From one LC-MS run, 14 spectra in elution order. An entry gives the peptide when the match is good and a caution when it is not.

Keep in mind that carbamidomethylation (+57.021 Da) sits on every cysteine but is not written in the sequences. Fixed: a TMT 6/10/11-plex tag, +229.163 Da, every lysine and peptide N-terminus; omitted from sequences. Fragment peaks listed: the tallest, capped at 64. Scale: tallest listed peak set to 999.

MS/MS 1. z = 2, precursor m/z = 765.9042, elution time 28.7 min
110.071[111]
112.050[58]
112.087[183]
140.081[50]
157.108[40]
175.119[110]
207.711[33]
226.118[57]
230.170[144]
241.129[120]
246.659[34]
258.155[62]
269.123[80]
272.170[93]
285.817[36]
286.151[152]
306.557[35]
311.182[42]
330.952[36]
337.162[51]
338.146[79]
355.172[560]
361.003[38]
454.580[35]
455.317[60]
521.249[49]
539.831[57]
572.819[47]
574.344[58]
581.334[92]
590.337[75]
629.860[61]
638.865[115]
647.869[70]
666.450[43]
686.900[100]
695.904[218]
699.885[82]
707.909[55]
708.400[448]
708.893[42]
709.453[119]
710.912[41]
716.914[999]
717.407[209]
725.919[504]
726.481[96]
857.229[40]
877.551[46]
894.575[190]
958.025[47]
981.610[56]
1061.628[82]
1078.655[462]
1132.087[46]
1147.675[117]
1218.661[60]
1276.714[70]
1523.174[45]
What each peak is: nothing assigned
Interpretation: no reliable match

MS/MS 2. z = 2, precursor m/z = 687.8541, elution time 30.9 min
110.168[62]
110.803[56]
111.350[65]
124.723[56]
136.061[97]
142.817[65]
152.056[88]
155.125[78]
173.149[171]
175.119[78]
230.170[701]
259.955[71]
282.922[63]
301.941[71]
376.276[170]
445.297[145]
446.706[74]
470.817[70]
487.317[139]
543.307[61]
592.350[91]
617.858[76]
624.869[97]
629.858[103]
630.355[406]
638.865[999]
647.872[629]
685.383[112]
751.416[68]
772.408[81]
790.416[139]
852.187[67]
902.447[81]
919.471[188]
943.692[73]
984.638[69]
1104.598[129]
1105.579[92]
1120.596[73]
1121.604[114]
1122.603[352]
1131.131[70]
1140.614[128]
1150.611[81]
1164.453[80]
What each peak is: nothing assigned
Interpretation: no peptide assigned

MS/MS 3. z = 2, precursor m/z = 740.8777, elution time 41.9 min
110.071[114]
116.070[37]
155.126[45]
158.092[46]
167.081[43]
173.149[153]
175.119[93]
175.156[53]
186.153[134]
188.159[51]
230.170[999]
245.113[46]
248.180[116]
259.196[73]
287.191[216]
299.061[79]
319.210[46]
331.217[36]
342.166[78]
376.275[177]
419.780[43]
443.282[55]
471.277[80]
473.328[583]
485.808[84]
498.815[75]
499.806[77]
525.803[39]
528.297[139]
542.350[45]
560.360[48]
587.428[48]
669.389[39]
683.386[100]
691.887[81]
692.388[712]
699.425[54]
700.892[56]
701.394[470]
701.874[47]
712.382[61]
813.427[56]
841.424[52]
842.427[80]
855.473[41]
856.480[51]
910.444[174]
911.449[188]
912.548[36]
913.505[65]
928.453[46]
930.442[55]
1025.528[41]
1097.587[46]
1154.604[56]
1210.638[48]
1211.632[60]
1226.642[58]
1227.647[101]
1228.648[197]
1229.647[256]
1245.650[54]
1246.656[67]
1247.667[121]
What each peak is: nothing assigned
Interpretation: unassigned

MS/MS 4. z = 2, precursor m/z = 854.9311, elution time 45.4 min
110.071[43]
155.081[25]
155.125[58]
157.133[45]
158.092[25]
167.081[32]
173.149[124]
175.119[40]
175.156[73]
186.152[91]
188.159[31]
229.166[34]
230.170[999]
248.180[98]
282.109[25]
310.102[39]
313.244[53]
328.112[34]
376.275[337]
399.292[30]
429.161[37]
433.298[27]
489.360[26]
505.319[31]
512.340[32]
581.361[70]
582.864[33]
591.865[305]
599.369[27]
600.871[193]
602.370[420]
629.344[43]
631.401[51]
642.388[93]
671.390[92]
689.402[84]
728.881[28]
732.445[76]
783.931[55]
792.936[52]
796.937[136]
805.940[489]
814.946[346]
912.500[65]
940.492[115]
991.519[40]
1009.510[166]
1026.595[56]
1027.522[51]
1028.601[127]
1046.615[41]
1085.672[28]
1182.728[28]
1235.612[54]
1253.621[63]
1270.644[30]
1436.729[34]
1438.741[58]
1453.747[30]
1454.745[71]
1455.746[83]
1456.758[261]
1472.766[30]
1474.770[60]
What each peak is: intact tag (230.170) | parent-H3PO4^2+ (805.940) | y3 (602.370) | y1 (376.275) | b5-H3PO4 (1009.510) | b4 (940.492) | y4-H3PO4 (671.390) | a4 (912.500) | b7-H3PO4 (1235.612) | y2 (505.319)
Interpretation: DS[Phospho]AKS[Phospho]PEK - toss-up

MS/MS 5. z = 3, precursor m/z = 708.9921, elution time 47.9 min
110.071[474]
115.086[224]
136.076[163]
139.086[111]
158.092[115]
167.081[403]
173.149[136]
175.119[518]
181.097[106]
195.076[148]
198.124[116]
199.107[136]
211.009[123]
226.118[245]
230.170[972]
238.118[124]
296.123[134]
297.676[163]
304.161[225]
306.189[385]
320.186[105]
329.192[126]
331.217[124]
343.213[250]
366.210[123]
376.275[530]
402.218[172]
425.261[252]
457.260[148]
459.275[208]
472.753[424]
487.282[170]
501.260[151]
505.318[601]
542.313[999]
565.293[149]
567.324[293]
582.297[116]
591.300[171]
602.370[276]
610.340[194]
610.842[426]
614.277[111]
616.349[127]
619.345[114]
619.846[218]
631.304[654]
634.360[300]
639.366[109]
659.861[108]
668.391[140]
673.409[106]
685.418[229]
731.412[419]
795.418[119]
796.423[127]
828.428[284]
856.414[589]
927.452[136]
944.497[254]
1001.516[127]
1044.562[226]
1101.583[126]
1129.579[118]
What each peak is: nothing assigned
Interpretation: unknown

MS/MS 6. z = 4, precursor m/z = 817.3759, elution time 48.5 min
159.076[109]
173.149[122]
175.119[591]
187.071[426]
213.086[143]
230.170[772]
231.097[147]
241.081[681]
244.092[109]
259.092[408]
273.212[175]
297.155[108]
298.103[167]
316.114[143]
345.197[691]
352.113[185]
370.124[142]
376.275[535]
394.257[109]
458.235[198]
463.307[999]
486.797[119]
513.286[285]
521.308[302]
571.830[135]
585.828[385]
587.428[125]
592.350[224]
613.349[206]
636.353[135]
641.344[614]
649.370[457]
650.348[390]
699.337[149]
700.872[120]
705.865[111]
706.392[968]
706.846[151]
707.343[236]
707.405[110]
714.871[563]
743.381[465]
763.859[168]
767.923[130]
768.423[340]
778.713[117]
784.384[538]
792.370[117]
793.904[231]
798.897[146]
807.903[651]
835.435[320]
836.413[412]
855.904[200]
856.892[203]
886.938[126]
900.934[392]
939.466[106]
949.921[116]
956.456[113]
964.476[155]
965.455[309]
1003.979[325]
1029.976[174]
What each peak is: nothing assigned
Interpretation: unassigned

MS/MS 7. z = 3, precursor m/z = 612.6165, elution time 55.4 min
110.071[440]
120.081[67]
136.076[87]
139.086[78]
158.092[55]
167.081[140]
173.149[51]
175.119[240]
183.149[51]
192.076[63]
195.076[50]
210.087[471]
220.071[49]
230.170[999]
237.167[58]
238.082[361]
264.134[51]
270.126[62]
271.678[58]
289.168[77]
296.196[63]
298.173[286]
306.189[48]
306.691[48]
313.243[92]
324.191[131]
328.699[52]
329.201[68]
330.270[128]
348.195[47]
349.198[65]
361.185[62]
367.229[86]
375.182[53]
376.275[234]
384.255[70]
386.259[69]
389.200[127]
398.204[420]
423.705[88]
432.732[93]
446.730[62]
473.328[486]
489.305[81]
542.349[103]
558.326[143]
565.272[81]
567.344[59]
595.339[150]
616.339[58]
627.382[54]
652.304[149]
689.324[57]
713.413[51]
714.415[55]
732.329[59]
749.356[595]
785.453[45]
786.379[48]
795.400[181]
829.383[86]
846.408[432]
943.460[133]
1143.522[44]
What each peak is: nothing assigned
Interpretation: no reliable match

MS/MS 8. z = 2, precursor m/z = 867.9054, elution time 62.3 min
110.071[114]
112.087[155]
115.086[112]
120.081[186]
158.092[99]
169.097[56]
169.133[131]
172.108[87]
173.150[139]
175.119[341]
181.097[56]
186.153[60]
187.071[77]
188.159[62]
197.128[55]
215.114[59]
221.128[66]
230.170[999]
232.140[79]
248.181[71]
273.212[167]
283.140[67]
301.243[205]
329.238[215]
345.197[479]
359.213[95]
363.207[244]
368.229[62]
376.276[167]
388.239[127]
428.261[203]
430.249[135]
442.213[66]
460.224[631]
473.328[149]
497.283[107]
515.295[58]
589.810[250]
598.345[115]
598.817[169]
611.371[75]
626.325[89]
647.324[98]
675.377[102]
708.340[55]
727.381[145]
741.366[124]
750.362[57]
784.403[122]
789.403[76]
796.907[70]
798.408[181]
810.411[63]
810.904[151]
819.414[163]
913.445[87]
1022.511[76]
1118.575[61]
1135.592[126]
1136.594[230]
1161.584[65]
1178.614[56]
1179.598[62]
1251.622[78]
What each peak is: nothing assigned
Interpretation: no reliable match

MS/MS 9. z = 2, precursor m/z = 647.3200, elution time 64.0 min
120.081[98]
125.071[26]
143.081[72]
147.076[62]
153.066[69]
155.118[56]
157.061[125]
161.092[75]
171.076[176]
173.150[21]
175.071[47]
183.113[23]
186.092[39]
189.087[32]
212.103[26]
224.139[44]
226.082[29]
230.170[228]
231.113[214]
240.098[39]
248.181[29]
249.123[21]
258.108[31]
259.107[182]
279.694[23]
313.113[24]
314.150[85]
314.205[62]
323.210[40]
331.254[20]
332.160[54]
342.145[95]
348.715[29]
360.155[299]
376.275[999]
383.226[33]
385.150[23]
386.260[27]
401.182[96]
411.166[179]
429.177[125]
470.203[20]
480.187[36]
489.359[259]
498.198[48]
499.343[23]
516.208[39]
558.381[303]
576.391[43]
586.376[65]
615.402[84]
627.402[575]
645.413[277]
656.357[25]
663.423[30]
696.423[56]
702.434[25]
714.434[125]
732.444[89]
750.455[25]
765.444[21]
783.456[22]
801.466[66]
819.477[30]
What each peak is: nothing assigned
Interpretation: none found

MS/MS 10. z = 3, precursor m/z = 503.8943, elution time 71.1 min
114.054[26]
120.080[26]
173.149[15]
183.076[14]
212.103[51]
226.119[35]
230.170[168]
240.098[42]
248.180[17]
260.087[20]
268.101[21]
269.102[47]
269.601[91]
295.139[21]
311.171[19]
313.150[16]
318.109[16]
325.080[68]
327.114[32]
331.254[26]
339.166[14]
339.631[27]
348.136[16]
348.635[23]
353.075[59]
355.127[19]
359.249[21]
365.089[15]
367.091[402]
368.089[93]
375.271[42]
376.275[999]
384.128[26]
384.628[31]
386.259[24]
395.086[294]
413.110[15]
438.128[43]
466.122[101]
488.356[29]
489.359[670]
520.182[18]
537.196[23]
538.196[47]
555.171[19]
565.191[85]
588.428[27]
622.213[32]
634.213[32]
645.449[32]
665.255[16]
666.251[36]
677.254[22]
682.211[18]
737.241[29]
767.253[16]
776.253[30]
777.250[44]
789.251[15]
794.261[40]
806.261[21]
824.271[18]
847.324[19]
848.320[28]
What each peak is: nothing assigned
Interpretation: no peptide assigned

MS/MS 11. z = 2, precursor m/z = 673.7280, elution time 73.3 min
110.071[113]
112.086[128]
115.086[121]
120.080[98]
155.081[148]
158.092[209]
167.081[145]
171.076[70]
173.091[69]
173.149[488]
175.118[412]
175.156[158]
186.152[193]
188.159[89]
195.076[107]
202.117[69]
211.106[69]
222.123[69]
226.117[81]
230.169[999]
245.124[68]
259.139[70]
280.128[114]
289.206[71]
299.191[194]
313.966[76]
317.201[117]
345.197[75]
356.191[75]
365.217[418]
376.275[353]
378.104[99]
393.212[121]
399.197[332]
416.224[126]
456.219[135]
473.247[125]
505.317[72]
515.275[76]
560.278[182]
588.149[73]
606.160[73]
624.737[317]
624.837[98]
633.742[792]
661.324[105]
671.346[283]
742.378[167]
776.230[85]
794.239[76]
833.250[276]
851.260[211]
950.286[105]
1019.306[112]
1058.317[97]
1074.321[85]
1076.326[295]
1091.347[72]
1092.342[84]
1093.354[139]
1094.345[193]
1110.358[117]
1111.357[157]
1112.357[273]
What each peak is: nothing assigned
Interpretation: none found

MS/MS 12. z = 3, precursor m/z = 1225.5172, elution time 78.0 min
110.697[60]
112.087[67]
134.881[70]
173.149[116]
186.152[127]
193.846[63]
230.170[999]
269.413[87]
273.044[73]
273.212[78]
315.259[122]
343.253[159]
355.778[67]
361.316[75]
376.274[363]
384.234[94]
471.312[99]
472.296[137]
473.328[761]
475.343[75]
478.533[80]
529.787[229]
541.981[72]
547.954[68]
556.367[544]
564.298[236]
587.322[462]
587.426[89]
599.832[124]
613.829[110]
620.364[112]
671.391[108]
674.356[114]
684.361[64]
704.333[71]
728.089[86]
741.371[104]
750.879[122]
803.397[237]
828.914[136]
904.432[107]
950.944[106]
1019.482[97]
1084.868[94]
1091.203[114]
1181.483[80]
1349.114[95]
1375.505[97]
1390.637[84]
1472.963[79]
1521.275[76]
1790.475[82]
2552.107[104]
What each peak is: nothing assigned
Interpretation: none found

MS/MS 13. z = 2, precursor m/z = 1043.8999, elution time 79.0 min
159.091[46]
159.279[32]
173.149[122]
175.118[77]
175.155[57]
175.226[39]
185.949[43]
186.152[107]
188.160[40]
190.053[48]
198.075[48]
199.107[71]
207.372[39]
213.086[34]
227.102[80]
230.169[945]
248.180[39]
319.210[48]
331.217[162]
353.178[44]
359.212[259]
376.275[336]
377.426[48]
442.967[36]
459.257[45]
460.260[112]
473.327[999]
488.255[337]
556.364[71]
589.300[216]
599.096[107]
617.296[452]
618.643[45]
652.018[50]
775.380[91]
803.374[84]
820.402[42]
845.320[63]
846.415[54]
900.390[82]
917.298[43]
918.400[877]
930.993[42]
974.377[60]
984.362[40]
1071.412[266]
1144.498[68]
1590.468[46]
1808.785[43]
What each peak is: nothing assigned
Interpretation: not identified

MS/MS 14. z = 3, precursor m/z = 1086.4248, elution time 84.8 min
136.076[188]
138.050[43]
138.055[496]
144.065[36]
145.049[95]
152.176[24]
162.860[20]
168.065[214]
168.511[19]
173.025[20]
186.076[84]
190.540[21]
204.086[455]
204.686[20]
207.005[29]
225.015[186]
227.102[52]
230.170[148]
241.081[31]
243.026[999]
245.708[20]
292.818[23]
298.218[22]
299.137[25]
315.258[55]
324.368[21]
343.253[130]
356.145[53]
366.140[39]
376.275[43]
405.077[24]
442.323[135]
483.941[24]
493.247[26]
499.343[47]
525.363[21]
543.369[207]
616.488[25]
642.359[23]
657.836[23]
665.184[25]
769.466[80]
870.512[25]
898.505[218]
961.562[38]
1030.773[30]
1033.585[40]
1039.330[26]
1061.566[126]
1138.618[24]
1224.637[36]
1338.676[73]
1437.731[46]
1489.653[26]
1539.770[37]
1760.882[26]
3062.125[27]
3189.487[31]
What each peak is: nothing assigned
Interpretation: no confident match

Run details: The sample is from Homo sapiens. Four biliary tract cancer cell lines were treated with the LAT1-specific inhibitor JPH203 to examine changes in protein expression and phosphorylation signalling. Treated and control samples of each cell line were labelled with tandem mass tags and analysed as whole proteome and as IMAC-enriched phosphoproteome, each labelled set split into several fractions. The sample: strain: HuCCT1; material: biliary tract cancer cells; extract: IMAC phosphopeptide enrichment. Digestion enzyme: trypsin. MS instrument: Q Exactive.